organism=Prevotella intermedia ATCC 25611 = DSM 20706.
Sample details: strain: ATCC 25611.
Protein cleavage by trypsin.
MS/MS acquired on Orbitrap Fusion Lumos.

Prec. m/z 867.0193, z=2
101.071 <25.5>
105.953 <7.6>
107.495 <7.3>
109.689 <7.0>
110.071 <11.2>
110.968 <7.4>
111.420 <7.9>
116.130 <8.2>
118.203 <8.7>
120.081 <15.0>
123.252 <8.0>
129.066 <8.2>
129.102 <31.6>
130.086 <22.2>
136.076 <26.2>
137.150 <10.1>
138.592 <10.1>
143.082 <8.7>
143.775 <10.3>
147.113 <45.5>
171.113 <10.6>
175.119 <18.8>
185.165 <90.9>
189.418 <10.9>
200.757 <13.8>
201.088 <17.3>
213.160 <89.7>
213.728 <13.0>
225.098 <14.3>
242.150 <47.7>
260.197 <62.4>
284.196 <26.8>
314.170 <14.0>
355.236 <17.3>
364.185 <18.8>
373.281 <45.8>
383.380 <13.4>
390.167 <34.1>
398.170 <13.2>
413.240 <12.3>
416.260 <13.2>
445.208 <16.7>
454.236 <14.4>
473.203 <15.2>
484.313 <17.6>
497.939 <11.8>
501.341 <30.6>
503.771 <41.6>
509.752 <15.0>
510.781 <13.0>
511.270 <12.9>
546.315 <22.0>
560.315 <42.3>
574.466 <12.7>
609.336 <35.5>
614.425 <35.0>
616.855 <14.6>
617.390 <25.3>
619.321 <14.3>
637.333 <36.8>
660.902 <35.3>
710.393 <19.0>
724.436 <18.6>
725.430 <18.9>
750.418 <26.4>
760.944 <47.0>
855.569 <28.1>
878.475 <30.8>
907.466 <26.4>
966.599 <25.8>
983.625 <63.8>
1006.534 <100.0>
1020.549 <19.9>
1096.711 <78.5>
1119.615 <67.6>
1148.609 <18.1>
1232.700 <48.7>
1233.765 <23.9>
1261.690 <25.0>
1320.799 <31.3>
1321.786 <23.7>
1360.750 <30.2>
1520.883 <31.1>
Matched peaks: 147.113 (y(1)+), 260.197 (y(2)+), 373.281 (y(3)+), 501.341 (y(4)+), 614.425 (y(5)+), 855.569 (y(7)+), 983.625 (y(8)+), 1096.711 (y(9)+), 1233.765 (y(10)+), 617.390 (y(10)++), 1320.799 (y(11)+), 660.902 (y(11)++), 725.430 (y(12)++), 1520.883 (y(13)+), 760.944 (y(13)++), 213.160 (b(2)+), 284.196 (b(3)+), 413.240 (b(4)+), 637.333 (b(6)+), 750.418 (b(7)+), 878.475 (b(8)+), 1006.534 (b(9)+), 503.771 (b(9)++), 1119.615 (b(10)+), 560.315 (b(10)++), 1232.700 (b(11)+), 616.855 (b(11)++), 1360.750 (b(12)+), 129.102 (y(1)-H2O+), 130.086 (y(1)-NH3+), 484.313 (y(4)-NH3+), 966.599 (y(8)-NH3+), 619.321 (b(6)-H2O+), 185.165 (a(2)+), 609.336 (a(6)+), 201.088 (internal-AE), 225.098 (internal-SH), 242.150 (internal-LQ), 314.170 (internal-IAE), 355.236 (internal-QIL), 101.071 (immonium Q), 110.071 (immonium H)
Top candidate: VIAESHLQQILQLLK
Confidence: 99%
Mods: none; Chemical formula: C79H137N21O22; Intensity explained: 72%; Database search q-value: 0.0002; Observed mass: 1732.024 Da; Cleavage: one end was not made by the enzyme